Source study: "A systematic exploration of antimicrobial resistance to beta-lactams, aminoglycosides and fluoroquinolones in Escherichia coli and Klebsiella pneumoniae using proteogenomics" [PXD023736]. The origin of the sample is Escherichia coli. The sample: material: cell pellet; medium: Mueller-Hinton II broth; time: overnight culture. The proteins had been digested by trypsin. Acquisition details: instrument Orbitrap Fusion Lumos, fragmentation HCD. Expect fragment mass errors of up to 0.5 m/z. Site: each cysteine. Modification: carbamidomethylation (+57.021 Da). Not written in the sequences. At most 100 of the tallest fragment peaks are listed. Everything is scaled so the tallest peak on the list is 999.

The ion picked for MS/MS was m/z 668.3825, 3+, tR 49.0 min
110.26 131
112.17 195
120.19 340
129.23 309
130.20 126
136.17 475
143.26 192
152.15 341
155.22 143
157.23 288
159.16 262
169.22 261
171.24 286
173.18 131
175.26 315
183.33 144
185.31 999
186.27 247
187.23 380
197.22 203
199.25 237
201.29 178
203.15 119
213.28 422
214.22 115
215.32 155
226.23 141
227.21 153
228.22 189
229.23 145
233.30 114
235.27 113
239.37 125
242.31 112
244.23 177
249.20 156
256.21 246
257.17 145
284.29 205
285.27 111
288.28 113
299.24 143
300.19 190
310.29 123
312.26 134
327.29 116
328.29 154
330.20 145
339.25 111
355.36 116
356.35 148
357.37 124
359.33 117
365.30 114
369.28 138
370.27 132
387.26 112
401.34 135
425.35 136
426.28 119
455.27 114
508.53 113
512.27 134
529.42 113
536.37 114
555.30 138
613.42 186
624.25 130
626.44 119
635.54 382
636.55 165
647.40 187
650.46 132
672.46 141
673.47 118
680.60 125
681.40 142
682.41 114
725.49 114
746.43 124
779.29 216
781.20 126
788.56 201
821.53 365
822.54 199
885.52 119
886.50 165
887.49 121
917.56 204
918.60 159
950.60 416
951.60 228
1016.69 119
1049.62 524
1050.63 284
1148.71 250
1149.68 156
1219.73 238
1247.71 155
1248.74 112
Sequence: LVSSVLNAAVVEGEPIHLR (99%)
Formula: C89H151N25O27
Calculated monoisotopic mass: 2002.1211 Da
Intensity explained: 31%
Protein: Transcriptional activator protein NhaR (nhaR, P0A9G2)
Species: Escherichia coli
Fragment matches: a2 = 185.31, y9 = 1049.62, b2 = 213.28, y8 = 950.60, y5 = 635.54, y7 = 821.53, y1 = 175.26, y9 M+1 = 1050.63, y10 = 1148.71, y11 = 1219.73, y8 M+1 = 951.60, y7 M+1 = 822.54, b3 = 300.19, y5 M+1 = 636.55, y10 M+1 = 1149.68, b4-H2O = 369.28, y3 = 425.35, imm H = 110.26, a4 = 359.33, y2 = 288.28, b4 = 387.26